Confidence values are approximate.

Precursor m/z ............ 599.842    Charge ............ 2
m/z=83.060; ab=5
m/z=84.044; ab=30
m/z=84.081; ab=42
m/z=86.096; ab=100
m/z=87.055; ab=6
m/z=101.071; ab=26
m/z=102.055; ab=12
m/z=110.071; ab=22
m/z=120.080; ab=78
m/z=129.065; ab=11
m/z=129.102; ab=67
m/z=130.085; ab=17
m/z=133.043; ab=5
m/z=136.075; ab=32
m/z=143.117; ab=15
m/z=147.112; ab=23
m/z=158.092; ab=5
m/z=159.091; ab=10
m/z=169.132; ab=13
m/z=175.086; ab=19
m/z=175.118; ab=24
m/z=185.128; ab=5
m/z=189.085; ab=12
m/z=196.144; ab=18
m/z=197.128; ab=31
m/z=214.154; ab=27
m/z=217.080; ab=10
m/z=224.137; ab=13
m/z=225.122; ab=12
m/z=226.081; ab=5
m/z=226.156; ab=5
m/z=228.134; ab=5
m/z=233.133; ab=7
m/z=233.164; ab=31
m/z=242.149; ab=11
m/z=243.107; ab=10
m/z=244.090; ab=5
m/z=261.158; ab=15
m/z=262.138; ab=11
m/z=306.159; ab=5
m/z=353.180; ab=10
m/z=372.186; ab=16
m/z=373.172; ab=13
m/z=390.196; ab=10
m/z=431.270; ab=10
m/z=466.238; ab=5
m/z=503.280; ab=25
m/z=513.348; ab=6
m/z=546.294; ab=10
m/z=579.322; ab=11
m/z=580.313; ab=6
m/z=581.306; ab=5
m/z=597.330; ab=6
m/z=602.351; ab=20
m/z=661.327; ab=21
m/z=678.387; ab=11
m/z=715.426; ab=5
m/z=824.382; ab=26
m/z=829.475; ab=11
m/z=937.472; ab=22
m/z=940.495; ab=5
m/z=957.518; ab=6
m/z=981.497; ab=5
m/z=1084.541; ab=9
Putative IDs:
- QIQNIVLQDK - very strong
Modified residues: none; Theoretical neutral mass: 1197.6717 Da; Source protein: Acyl-coenzyme A oxidase (MEDL_63927, A0A8S3V3H2); Residues: 39-48
Identified fragments: 84.04 imm Q-17 | 84.08 imm K-17 | 86.10 imm L/I | 87.06 imm N | 101.07 a1 | 129.10 y1-18 | 130.09 y1-17 | 147.11 y1 | 214.15 a2 | 224.14 b2-18 | 225.12 b2-17 | 242.15 b2 | 262.14 y2 | 353.18 b3-17 | 372.19 y3-18 | 373.17 y3-17 | 390.20 y3 | 466.24 b4-18 | 503.28 y4 | 579.32 b5-18 | 580.31 b5-17 | 597.33 b5 | 602.35 y5 | 678.39 b6-18 | 715.43 y6 | 829.48 y7 | 940.50 y8-17

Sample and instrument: The sample under study is from Mytilus edulis. Recorded for this sample: material: digestive gland mitochondria; extract: phosphoprotein enrichment; treatment: normoxic control. enzyme=trypsin. The mass spectrometer was Q Exactive.